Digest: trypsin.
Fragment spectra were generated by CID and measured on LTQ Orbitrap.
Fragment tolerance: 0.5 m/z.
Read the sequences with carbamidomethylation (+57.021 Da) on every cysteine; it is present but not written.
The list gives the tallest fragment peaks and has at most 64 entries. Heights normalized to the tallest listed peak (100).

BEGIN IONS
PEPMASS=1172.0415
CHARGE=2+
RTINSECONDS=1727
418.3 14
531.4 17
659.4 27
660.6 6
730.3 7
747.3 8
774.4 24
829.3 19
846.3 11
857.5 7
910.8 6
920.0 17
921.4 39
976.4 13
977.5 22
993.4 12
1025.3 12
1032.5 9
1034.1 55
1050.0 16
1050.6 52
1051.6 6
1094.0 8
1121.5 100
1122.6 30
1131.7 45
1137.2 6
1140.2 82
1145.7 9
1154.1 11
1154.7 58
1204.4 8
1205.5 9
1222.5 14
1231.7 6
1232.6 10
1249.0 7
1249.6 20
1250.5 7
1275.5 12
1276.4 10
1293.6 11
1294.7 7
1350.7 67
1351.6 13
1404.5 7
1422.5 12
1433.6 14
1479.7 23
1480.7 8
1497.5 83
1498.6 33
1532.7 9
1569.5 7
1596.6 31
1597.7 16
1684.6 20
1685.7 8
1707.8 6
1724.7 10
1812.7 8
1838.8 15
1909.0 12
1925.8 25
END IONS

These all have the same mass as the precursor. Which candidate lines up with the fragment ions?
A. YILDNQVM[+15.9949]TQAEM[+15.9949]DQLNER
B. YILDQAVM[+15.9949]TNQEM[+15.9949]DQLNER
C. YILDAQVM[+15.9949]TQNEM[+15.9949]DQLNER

Choose A, YILDNQVM[+15.9949]TQAEM[+15.9949]DQLNER.

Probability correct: 0.99
Labelled peaks: 418.3: y3 | 531.4: y4 | 659.4: y5 | 774.4: y6 | 921.4: y7 | 1050.6: y8 | 1121.5: y9 | 1249.6: y10 | 1350.7: y11 | 1497.5: y12 | 1596.6: y13 | 1724.7: y14 | 1838.8: y15 | 920.0: y15++ | 977.5: y16++ | 1034.1: y17++ | 747.3: b6 | 846.3: b7 | 993.4: b8 | 1222.5: b10 | 1293.6: b11 | 1422.5: b12 | 1569.5: b13 | 1684.6: b14 | 1812.7: b15 | 1925.8: b16 | 1032.5: y8-H2O | 1231.7: y10-H2O | 1232.6: y10-NH3 | 1479.7: y12-H2O | 1707.8: y14-NH3 | 910.8: y15-H2O++ | 730.3: b6-NH3 | 829.3: b7-NH3 | 976.4: b8-NH3 | 1204.4: b10-H2O | 1205.5: b10-NH3 | 1275.5: b11-H2O | 1404.5: b12-H2O | 660.6: y5 M+1 | 1051.6: y8 M+1 | 1122.6: y9 M+1 | 1250.5: y10 M+1 | 1276.4: b11-H2O M+1 | 1294.7: b11 M+1 | 1351.6: y11 M+1 | 1480.7: y12-H2O M+1 | 1498.6: y12 M+1 | 1597.7: y13 M+1 | 1685.7: b14 M+1